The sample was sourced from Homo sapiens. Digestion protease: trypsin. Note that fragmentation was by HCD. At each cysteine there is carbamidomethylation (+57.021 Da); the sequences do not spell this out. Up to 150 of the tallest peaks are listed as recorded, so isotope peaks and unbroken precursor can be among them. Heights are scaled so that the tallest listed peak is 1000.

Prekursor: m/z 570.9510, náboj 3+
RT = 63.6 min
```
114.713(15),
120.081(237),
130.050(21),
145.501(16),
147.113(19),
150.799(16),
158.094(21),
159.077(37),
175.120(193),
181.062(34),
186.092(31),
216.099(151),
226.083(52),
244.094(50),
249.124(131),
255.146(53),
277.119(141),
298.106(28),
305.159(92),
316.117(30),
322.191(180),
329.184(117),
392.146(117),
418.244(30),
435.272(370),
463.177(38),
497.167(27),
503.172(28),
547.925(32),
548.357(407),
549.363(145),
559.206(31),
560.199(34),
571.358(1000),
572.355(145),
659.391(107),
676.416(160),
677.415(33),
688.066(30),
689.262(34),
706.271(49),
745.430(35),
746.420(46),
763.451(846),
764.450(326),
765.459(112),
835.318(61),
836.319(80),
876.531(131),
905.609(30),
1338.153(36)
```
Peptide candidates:
#1 FEDAENEISQLIFR (confidence 99%)
Modifications: none | Elemental formula: C76H115N19O26 | Intensity explained: 72% | From protein: Lebercilin (LCA5, Q86VQ0) | Protein positions: 150-163 | Protein's organism: Homo sapiens
Peak assignments:
y6 763.451
y4 548.357
y3 435.272
y6 M+1 764.450
F immonium 120.081
y1 175.120
y2 322.191
y5 676.416
SQ internal 216.099
y4 M+1 549.363
b2 277.119
a2 249.124
y7 876.531
b3 392.146
ISQ internal 329.184
y6 M+2 765.459
y5-17 659.391
y2-17 305.159
b7 835.318
EN-18 internal 226.083
EN internal 244.094
b6 706.271
y6-17 746.420
b4 463.177
y6-18 745.430
y5 M+1 677.415
EDA internal 316.117
y3-17 418.244
EDA-18 internal 298.106
y1-17 158.094